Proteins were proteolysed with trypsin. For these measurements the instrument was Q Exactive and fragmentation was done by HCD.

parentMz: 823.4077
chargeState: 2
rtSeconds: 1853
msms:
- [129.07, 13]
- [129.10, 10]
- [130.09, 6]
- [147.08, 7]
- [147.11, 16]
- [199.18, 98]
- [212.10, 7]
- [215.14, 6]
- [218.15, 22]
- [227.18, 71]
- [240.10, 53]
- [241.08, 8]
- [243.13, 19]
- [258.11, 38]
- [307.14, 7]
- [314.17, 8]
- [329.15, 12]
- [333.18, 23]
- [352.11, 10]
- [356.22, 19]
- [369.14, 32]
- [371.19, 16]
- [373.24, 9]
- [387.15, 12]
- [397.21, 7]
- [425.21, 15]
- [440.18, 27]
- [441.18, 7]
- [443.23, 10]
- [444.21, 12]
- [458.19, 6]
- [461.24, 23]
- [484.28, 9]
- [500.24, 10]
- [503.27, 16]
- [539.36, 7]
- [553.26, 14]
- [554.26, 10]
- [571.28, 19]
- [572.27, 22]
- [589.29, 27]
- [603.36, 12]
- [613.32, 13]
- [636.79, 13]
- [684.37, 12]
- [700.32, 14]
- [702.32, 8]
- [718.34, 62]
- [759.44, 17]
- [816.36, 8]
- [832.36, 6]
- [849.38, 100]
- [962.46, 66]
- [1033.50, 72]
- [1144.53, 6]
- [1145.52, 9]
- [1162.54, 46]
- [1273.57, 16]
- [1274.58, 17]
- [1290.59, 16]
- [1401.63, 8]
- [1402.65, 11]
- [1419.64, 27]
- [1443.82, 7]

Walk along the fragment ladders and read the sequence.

With m/z 823.4077 and charge 2+, the precursor has a neutral mass of 1644.801 Da.

The y series is read from the C-terminus and starts from water plus a proton (19.018):
y1 147.11: +128.09 = K
y2 218.15: +71.04 = A
y3 333.18: +115.03 = D
y4 461.24: +128.06 = Q
y5 589.29: +128.05 = Q
y6 718.34: +129.05 = E
y7 849.38: +131.04 = M
y8 962.46: +113.08 = L/I
y9 1033.50: +71.04 = A
y10 1162.54: +129.04 = E
y11 1290.59: +128.05 = Q
y12 1419.64: +129.05 = E
The last y ion falls 226.17 short of MH+, which corresponds to possibly L/I + L/I

b-ion ladder, read starting at the N-terminus, from a single proton (1.007):
b2 227.18: +226.17 = possibly L/I + L/I
b3 356.22: +129.04 = E
b4 484.28: +128.06 = Q
b5 613.32: +129.04 = E

So far the sequence reads <gap 226.17>EQEALMEQQDAK, with masses in place of the unread parts. Each L may be isoleucine.

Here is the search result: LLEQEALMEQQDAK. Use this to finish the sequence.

LL accounts for the 226.17 gap (calc. 226.168).
Calculated mass 1644.803 Da; observed 1644.801 Da.

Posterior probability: 99%
Fragment ions:
m/z 147.11: y1 +K
m/z 218.15: y2 +A
m/z 333.18: y3 +D
m/z 461.24: y4 +Q
m/z 589.29: y5 +Q
m/z 718.34: y6 +E
m/z 849.38: y7 +M
m/z 962.46: y8 +L
m/z 1033.50: y9 +A
m/z 1162.54: y10 +E
m/z 1290.59: y11 +Q
m/z 1419.64: y12 +E
m/z 227.18: b2 +LL
m/z 356.22: b3 +E
m/z 484.28: b4 +Q
m/z 613.32: b5 +E
m/z 129.10: y1-H2O
m/z 130.09: y1-NH3
m/z 443.23: y4-H2O
m/z 444.21: y4-NH3
m/z 571.28: y5-H2O
m/z 572.27: y5-NH3
m/z 700.32: y6-H2O
m/z 1144.53: y10-H2O
m/z 1145.52: y10-NH3
m/z 1273.57: y11-NH3
m/z 636.79: y11-H2O(2+)
m/z 1401.63: y12-H2O
m/z 199.18: a2
m/z 215.14: int LE-CO
m/z 240.10: int EQ-H2O
m/z 243.13: int LE
m/z 258.11: int EQ
m/z 314.17: int EAL
m/z 329.15: int QEA
m/z 369.14: int EQE-H2O
m/z 371.19: int LEQ
m/z 387.15: int EQE
m/z 458.19: int EQEA
m/z 500.24: int LEQE
m/z 1274.58: y11-NH3 iso1